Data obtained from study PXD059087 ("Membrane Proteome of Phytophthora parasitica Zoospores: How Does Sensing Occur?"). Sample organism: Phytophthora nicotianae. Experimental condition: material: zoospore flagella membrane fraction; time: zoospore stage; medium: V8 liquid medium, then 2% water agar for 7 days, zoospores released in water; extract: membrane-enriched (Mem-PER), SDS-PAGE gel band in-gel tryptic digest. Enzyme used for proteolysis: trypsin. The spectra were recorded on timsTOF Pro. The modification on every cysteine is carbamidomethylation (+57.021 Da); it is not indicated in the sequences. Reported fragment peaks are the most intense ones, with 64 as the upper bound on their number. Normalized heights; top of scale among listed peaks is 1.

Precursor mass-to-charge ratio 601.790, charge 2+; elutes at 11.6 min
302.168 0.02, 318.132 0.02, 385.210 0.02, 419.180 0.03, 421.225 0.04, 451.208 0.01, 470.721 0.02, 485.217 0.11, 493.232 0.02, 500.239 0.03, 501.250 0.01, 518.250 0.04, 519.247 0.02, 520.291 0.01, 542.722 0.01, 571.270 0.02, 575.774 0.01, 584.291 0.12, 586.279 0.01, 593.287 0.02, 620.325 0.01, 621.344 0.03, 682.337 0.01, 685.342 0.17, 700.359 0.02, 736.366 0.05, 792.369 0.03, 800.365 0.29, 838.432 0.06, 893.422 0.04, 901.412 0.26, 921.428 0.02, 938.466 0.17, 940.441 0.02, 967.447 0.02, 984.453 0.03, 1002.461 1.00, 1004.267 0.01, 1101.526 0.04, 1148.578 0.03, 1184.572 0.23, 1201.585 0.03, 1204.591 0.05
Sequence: TVTTDTVYM[Oxidation]R (prob. 99%)
Modifications: oxidation on M9; Formula: C50H83N13O19S; Cleavages seen: 7 of 9; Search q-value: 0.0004; Precursor neutral mass: 1201.565 Da
Identified fragments: 485.217: y_3, 584.291: y_4, 685.342: y_5, 800.365: y_6, 901.412: y_7, 451.208: y_7^2+, 1002.461: y_8, 1101.526: y_9, 302.168: b_3, 518.250: b_5, 520.291: y_4-CH4SO, 736.366: y_6-CH4SO, 938.466: y_8-CH4SO, 984.453: y_8-H2O, 385.210: b_4-H2O, 500.239: b_5-H2O, 700.359: b_7-H2O, 593.287: p-NH3^2+, 318.132: int. TTD, 419.180: int. TTDT